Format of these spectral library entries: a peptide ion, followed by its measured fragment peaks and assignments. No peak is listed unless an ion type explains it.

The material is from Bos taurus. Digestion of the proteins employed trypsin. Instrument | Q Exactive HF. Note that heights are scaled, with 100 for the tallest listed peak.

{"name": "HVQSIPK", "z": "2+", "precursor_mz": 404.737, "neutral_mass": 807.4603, "mz_array": [70.066, 72.081, 84.045, 84.081, 86.097, 101.071, 101.107, 110.071, 129.102, 130.086, 147.113, 209.140, 226.154, 237.134, 244.166, 347.182, 434.215, 452.227, 537.311, 547.300, 565.315], "intensity_array": [43.0, 56.4, 19.4, 100.0, 62.9, 7.7, 4.5, 35.0, 35.3, 7.4, 20.2, 17.2, 17.7, 23.3, 54.8, 7.3, 9.9, 11.9, 5.5, 14.3, 5.7], "assignment": ["Imm-P", "Imm-V", "Imm-Q-17", "Imm-K-17", "Imm-L/I", "Imm-Q", "Imm-K", "Imm-H", "y(1)-18", "y(1)-17", "y(1)", "a(2)", "y(2)-18", "b(2)", "y(2)", "b(3)-18", "b(4)-18", "b(4)", "a(5)", "b(5)-18", "b(5)"]}
How sure: 0.95

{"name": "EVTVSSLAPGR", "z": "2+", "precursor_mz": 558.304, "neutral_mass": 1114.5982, "mz_array": [84.045, 86.097, 102.055, 157.134, 175.119, 185.128, 201.124, 211.106, 229.118, 312.156, 329.194, 330.163, 400.228, 513.315, 687.378, 786.444, 887.490], "intensity_array": [11.1, 100.0, 10.8, 17.2, 19.2, 11.1, 60.8, 8.7, 17.7, 31.4, 20.3, 8.1, 13.4, 12.3, 52.6, 15.5, 22.8], "assignment": ["Imm-E-18", "Imm-L/I", "a(1)", "internal LA-28", "y(1)", "internal LA", "a(2)", "b(2)-18", "b(2)", "b(3)-18", "y(3)", "b(3)", "y(4)", "y(5)", "y(7)", "y(8)", "y(9)"]}
How sure: 0.99

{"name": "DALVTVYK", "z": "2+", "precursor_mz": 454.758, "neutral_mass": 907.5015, "mz_array": [72.081, 84.081, 86.097, 88.040, 129.103, 136.076, 147.113, 157.134, 159.076, 173.129, 185.129, 185.165, 187.071, 201.123, 213.160, 272.163, 296.194, 300.156, 310.176, 314.207, 510.292, 609.361, 722.450], "intensity_array": [22.4, 3.1, 100.0, 4.2, 8.8, 5.0, 12.5, 4.1, 51.8, 3.5, 3.8, 11.6, 41.4, 7.9, 5.6, 2.2, 3.6, 12.6, 28.8, 3.4, 27.0, 25.3, 11.9], "assignment": ["Imm-V", "Imm-K-17", "Imm-L/I", "a(1)", "y(1)-18", "Imm-Y", "y(1)", "internal AL-28", "a(2)", "internal VT-28", "internal AL", "internal LV-28", "b(2)", "internal VT", "internal LV", "a(3)", "internal LVT-18", "b(3)", "y(2)", "internal LVT", "y(4)", "y(5)", "y(6)"]}
How sure: 0.98

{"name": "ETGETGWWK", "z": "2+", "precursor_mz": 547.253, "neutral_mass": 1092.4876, "mz_array": [84.045, 84.081, 102.055, 129.103, 130.087, 147.113, 159.092, 203.103, 213.087, 231.097, 270.108, 288.119, 333.193, 423.203, 519.272, 576.295, 677.346, 806.381, 863.407], "intensity_array": [41.2, 38.7, 73.1, 56.7, 50.9, 100.0, 44.0, 30.8, 59.7, 24.5, 15.9, 23.6, 81.2, 15.6, 14.7, 51.3, 86.5, 15.3, 44.2], "assignment": ["Imm-E-18", "Imm-K-17", "a(1)", "y(1)-18", "y(1)-17", "y(1)", "Imm-W", "a(2)", "b(2)-18", "b(2)", "b(3)-18", "b(3)", "y(2)", "y(7)-18^2+", "y(3)", "y(4)", "y(5)", "y(6)", "y(7)"]}
How sure: 0.99